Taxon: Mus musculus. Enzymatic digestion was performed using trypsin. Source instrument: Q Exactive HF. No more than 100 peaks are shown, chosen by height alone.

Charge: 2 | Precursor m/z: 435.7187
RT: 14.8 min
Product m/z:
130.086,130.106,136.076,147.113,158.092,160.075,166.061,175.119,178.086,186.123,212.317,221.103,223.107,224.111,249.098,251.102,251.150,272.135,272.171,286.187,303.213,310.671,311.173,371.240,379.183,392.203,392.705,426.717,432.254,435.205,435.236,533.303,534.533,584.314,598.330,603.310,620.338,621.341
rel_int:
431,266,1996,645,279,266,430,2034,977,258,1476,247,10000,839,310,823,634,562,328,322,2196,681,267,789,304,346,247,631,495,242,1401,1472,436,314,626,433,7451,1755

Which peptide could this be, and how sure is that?
- SYSTEKR (confident)

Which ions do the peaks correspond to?
immonium Y (136.076), y1-NH3 (158.092), y1 (175.119), a2 (223.107), a2 isotope (224.111), b2 (251.102), y2-NH3 (286.187), y2 (303.213), y5 2+ (310.671), y5 2+ isotope (311.173), y6 2+ (392.203), y6 2+ isotope (392.705), precursor-H2O 2+ (426.717), y3 (432.254), y4 (533.303), y5-NH3 (603.310), y5 (620.338), y5 isotope (621.341)

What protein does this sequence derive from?
Transcriptional regulator ATRX (Atrx, Q61687), residues 450 to 456.

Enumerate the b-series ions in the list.
b2.